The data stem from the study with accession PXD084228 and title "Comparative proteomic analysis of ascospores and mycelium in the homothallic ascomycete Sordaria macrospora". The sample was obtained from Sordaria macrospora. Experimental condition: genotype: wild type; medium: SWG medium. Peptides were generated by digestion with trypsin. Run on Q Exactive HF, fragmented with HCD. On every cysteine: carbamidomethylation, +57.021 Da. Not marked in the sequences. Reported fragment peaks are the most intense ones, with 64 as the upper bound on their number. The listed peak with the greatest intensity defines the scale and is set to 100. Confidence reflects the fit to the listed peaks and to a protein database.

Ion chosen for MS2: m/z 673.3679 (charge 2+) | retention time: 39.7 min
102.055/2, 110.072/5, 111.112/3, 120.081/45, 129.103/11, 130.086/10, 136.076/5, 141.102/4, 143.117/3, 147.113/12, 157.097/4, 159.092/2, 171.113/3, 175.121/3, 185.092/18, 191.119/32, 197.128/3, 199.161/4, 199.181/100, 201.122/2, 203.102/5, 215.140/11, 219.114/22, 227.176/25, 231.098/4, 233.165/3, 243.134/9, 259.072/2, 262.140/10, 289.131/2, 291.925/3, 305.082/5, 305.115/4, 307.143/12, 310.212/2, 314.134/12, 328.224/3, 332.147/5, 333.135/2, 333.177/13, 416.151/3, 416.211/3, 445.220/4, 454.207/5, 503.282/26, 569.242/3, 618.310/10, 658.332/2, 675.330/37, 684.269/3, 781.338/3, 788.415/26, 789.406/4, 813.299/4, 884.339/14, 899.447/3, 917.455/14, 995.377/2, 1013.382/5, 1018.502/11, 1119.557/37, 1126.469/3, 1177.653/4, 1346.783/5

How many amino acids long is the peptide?
Peptide length = 13 residues.

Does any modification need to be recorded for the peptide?
Yes. Reportable: deamidation on N8.

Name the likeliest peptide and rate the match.
- LITTEIGN[+0.9840]GLADK (99%)

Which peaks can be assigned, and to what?
m/z 102.055: imm(E)
m/z 129.103: y1-18
m/z 130.086: y1-17
m/z 143.117: internal IG-28
m/z 147.113: y1
m/z 171.113: internal IG
m/z 185.092: internal TT-18
m/z 197.128: internal IT-18
m/z 199.181: a2
m/z 203.102: internal TT
m/z 215.140: internal IT
m/z 227.176: b2
m/z 231.098: internal TE
m/z 243.134: internal EI
m/z 262.140: y2
m/z 310.212: b3-18
m/z 314.134: internal TTE-18
m/z 328.224: b3
m/z 332.147: internal TTE
m/z 333.177: y3
m/z 503.282: y5
m/z 618.310: y6
m/z 675.330: y7
m/z 788.415: y8
m/z 899.447: y9-18
m/z 917.455: y9
m/z 1018.502: y10
m/z 1119.557: y11

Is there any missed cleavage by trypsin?
It has none.

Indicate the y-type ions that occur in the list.
y1, y2, y3, y5, y6, y7, y8, y9, y10 and y11.

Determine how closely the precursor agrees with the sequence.
Theoretical m/z = 673.3641, thus error = +5.6 ppm.

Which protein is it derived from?
Clp ATPase C-terminal domain-containing protein (SMACR_05731, A0A8S8ZH05), residues 675 to 687.